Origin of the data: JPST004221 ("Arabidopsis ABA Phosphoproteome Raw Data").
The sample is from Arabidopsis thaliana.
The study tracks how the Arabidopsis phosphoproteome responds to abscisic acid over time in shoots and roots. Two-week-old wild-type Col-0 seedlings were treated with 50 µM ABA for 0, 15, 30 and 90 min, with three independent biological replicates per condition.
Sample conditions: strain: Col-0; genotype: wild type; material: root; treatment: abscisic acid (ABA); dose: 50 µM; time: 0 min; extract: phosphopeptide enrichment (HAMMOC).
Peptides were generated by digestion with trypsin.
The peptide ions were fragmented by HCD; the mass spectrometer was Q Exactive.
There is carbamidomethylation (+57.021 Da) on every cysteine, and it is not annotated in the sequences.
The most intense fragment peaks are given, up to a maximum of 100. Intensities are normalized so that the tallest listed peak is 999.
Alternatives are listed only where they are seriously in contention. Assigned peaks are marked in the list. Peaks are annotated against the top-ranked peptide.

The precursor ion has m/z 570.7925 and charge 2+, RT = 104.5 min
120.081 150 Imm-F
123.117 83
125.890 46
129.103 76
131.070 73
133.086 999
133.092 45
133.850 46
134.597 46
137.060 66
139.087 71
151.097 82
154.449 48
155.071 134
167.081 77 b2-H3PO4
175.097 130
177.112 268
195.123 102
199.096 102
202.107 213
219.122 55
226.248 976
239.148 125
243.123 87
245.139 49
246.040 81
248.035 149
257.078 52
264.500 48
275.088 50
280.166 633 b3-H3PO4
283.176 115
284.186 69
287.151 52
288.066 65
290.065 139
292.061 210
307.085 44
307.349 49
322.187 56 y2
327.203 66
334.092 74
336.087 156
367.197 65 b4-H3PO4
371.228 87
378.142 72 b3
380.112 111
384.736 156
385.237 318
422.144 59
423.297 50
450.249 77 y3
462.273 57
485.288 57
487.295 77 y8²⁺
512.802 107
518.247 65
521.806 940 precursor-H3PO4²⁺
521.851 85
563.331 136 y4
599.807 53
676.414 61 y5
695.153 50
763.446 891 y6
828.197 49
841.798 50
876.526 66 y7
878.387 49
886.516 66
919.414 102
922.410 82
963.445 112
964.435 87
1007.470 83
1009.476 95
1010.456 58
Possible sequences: {"S[Phospho]PLSILQFR": "firm"}
Modified residues: phosphorylation on S1 | Elemental formula: C49H82N13O16P | Calculated monoisotopic mass: 1139.5740 Da | Error: -3.1 ppm | Bonds covered: 7 of 8 | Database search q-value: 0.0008 | Neutral mass: 1139.570 Da